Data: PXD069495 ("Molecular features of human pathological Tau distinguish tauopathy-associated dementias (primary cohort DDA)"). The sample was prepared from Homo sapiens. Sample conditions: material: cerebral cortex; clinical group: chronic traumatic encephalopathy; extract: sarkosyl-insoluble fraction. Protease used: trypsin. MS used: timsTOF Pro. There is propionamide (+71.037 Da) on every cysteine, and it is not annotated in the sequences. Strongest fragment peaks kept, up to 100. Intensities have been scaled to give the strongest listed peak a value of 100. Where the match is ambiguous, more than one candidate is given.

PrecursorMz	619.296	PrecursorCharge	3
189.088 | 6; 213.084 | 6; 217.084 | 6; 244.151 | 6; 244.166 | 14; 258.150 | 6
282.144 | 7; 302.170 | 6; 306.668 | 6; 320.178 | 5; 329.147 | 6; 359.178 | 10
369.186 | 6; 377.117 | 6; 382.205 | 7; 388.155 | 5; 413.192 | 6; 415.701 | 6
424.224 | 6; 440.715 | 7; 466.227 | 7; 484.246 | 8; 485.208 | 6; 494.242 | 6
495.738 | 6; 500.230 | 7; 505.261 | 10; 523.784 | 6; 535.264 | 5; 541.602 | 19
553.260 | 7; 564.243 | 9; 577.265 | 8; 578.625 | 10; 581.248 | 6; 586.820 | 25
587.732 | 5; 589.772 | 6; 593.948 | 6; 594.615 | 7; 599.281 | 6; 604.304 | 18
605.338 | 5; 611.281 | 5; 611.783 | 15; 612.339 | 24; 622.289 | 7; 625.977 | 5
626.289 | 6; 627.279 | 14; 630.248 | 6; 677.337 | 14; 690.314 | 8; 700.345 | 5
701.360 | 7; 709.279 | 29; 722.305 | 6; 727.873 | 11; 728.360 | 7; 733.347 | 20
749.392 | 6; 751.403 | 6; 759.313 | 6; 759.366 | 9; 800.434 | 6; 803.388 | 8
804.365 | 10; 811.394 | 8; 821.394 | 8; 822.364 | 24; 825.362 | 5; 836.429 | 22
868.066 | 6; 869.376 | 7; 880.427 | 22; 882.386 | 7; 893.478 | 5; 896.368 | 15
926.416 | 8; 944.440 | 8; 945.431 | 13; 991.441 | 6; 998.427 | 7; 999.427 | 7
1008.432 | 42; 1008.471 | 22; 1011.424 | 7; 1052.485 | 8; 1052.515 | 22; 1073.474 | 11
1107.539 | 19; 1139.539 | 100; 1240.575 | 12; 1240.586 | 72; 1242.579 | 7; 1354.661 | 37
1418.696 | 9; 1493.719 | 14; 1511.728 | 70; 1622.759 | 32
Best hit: SEQGTLTSSESHPEAAPK
Confidence in the match: high
Modifications: none | Elemental formula: C76H122N22O32 | Monoisotopic mass: 1854.8595 Da | Bond coverage: 12 of 17 | Taxon: Homo sapiens | Measured neutral mass: 1854.866 Da | Order not fixed by the main ion series: S1-E2, S9-E10, E14-A16, P17-K18
Annotation:
y11 1139.54
y12 1240.59
y15 1511.73
y16-NH3 1622.76
y6 612.34
y8 836.43
y10 1052.52
y12-H2O^2 611.78
y15-H2O 1493.72
y13^2 677.34
y2 244.17
y14^2 727.87
b8 804.37
y16-H2O^2 811.39
y7 749.39
a2 189.09
b2 217.08
internal LTS 302.17
y6^2 306.67
y5^2 258.15
b5-H2O 485.21